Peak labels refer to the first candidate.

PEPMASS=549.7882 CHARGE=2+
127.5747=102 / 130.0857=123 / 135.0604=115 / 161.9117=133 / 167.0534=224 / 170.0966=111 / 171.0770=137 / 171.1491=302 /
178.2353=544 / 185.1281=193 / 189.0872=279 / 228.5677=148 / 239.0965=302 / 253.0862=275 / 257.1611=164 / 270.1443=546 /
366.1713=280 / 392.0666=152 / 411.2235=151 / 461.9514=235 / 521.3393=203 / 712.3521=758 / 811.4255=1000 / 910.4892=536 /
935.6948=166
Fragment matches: 411.2235 y3, 712.3521 y6, 811.4255 y7, 910.4892 y8, 189.0872 b2, 130.0857 y1-17, 171.0770 b2-18, 270.1443 b3-18
Ranking: {"TSVVTEAYTK": "90%"}
Elemental formula: C48H79N11O18
Error: +1.3 ppm
Intensity explained: 49%
Cleavages seen: 4 of 9
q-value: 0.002
Protein: Uncharacterized protein LOC113501329 (LOC113501329, A0A7E5WBZ6)
Residues: 1622-1631
Protein's organism: Trichoplusia ni

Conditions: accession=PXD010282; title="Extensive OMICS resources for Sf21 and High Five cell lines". Species listed for the study: Spodoptera frugiperda and Trichoplusia ni. Experimental condition: strain: High Five; material: cells; extract: tryptic peptides, high pH reversed-phase prefractionated; method: MaxQuant Andromeda peak list, HCD FTMS. The digest was prepared with trypsin. Multiply charged fragments may be listed at their singly charged m/z, since the data were charge-deconvoluted.